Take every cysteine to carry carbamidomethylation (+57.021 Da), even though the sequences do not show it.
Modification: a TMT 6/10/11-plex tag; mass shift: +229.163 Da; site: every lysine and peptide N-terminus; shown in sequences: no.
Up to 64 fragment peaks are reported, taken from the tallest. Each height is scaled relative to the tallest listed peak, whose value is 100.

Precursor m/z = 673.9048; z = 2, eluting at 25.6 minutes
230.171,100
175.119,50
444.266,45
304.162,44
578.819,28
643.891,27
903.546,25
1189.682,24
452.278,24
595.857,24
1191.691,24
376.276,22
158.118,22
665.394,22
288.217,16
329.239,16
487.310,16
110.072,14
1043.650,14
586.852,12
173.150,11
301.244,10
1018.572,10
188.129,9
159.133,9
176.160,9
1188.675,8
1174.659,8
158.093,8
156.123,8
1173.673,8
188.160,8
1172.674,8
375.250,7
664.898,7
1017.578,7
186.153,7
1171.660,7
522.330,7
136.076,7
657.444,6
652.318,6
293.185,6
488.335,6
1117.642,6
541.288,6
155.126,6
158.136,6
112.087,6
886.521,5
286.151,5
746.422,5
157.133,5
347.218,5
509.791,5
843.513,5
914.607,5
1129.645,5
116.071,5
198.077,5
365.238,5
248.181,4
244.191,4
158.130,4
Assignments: 112.087: R-NH3 immonium; 158.093: y1-NH3; 175.119: y1; 230.171: tag ion; 286.151: y2-H2O; 301.244: a1; 304.162: y2; 329.239: b1; 444.266: b2; 452.278: y5²⁺; 509.791: y6²⁺; 522.330: b5²⁺; 586.852: b6²⁺; 664.898: p-H2O²⁺; 665.394: p-NH3²⁺; 886.521: y5-NH3; 903.546: y5; 914.607: b4; 1018.572: y6; 1043.650: b5
Likeliest peptide: VDLKEER
Reliability: high, 95%
Modifications: only the fixed ones
Elemental formula: C53[13C]8H105N13[15N]2O18
Monoisotopic mass: 1345.7971 Da
Intensity explained: 49%
From protein: Cardiomyopathy-associated protein 5 (Cmya5, Q70KF4)
Position in protein: 2438-2444
Precursor neutral mass: 1345.795 Da

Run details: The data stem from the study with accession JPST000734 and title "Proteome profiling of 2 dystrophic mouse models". The biological source of the sample is Mus musculus. Conditions of this sample: strain: C57BL/6 background; material: tibialis anterior muscle; health: mixed: healthy and Duchenne muscular dystrophy models; time: 16 weeks of age; multiplexed genotypes: wild type, mdx, mdx52 (3 mice each); fraction: IEF fraction 65. Proteins were subjected to digestion with trypsin. Data were collected with HCD fragmentation on Q Exactive.